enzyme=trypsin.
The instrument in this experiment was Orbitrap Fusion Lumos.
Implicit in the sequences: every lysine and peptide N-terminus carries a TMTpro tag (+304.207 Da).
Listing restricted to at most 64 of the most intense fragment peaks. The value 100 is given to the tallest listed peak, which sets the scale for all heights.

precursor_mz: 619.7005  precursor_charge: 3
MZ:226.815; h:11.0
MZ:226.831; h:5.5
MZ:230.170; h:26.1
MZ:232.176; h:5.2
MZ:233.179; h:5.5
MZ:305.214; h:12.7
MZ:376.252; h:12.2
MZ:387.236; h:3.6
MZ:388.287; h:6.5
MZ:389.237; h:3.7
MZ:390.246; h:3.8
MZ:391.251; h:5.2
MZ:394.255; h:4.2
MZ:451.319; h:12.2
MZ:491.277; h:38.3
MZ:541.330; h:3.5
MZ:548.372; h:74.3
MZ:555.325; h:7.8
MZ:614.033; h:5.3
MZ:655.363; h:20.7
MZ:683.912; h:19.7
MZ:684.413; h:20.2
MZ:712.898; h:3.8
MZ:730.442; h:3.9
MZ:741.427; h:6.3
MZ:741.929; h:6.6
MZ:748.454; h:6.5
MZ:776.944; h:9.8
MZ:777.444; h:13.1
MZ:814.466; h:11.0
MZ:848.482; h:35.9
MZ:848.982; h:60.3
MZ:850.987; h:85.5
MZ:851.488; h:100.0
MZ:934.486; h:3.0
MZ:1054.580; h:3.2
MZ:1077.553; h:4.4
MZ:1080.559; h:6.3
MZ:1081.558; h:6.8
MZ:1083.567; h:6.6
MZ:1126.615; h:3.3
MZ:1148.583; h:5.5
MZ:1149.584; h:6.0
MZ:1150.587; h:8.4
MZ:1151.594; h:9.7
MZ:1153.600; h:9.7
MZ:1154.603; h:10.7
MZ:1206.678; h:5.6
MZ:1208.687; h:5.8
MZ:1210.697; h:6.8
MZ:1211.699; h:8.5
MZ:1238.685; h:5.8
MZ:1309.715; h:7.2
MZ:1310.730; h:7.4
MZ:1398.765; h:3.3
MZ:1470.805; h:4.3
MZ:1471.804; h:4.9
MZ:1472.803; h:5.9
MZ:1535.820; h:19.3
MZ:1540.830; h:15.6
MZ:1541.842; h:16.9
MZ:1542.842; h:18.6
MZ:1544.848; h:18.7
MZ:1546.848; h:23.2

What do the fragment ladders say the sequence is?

Precursor record: m/z 619.7005 | charge 3+ | neutral mass 1856.080 Da.

y series, read from the C-terminus, starting from water plus a proton (19.018):
y1 451.319: +432.301 = K(+304.21)
y2 548.372: +97.053 = P
y4 748.454: +200.082 = maybe A + E; order not shown
Step from the last y ion to MH+: 1108.63 = a stretch of undetermined residues

b fragments, read from the N-terminus, starting with one proton (1.007):
b1 376.252: +375.245 = A with the terminal +304.21
b2 491.277: +115.025 = D
b 1238.685: +747.408 = a stretch of undetermined residues
b 1309.715: +71.030 = A
Whole peptide (MH+, less water) minus the last b ion: 529.36 = maybe K(+304.21) + P; order not shown

Between the cleavages of b 491.277 and y 748.454, by the precursor mass: 618.36 = maybe K(+304.21) + W; order not shown
Between the cleavages of b 1238.685 and y 748.454, by the precursor mass: 129.04 = E

Together the steps give AD[618.36]EAPK, with each open stretch written as its mass.

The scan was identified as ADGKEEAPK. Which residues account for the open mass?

- GK(tmtpro)E: calculated 618.366, observed 618.36
The peptide's calculated mass is 1856.083 Da.

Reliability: almost certain
Annotated peaks:
305.21  cleaved tag
376.25  b1
451.32  y1
491.28  b2
548.37  y2
555.33  b5²⁺
655.36  b7²⁺
683.91  y7²⁺
684.41  y7²⁺ M+1
730.44  y4-H2O
741.43  y8²⁺
741.93  y8²⁺ M+1
748.45  y4
1210.70  a6
1211.70  a6 M+1
1238.69  b6
1309.72  b7